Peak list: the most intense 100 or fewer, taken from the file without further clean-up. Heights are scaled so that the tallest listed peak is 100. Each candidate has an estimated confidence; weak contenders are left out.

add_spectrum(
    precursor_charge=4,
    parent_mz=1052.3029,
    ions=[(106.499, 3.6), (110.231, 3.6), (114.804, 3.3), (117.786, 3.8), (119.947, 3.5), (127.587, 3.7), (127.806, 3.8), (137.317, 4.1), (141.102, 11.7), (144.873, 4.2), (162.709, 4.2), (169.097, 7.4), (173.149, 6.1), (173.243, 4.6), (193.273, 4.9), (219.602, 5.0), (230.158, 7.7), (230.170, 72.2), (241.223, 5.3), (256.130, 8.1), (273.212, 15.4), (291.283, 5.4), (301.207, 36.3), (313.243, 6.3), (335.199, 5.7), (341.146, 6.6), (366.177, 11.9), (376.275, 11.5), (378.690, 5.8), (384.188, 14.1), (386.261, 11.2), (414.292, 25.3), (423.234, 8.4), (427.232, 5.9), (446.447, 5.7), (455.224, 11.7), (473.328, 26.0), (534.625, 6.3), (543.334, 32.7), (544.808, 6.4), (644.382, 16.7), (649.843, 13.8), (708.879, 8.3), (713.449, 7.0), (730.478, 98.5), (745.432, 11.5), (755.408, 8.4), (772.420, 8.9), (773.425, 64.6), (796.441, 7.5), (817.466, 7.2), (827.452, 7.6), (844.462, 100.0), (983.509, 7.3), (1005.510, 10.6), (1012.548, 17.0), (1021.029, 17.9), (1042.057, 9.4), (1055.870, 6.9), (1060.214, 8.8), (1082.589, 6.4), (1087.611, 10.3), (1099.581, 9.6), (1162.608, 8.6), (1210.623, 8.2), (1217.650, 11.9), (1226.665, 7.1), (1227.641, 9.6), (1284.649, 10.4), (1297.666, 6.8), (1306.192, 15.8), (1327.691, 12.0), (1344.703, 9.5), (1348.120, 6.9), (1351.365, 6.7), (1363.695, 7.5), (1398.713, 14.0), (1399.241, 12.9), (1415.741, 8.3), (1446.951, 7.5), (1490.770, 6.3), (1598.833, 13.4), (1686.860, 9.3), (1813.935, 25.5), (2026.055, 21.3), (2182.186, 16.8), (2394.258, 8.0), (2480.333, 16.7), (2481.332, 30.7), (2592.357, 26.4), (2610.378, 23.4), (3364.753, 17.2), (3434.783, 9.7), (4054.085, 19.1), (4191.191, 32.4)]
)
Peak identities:
844.46 b6
730.48 y4
230.17 cleaved tag
773.43 b5
301.21 b1
543.33 b3
2481.33 y19 isotope
2592.36 b22
473.33 y2
1813.94 y15
414.29 b2
1012.55 b8
2480.33 y19
644.38 b4
273.21 a1
384.19 internal PASQ
1398.71 y10-NH3
1327.69 y9-NH3
455.22 internal PASQA
141.10 internal AP-CO
745.43 a5
376.28 y1
1087.61 y7
1099.58 b9
1227.64 b10
1344.70 y9
755.41 b5-H2O
1415.74 y10
1210.62 b10-NH3
256.13 internal PAS
827.45 y19^3
169.10 internal AP
713.45 y4-NH3
341.15 internal PDGA
1082.59 b17-NH3^2
Candidates, best first:
- [+229.1629]-ALETEAPASQALADEPK[+229.1629]PDGAAAQAQENQDTRPK[+229.1629] (0.99)
PTMs: a TMT 6/10/11-plex tag on the N-terminus, a TMT 6/10/11-plex tag on K17 and a TMT 6/10/11-plex tag on K34 | Monoisotopic mass: 4205.1809 Da | Neutral mass: 4205.182 Da

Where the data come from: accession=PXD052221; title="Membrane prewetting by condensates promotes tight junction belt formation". This one is from Canis lupus familiaris. Conditions of this sample: strain: MDCK-II. Digestion: trypsin. The measurements were made on Orbitrap Fusion Lumos.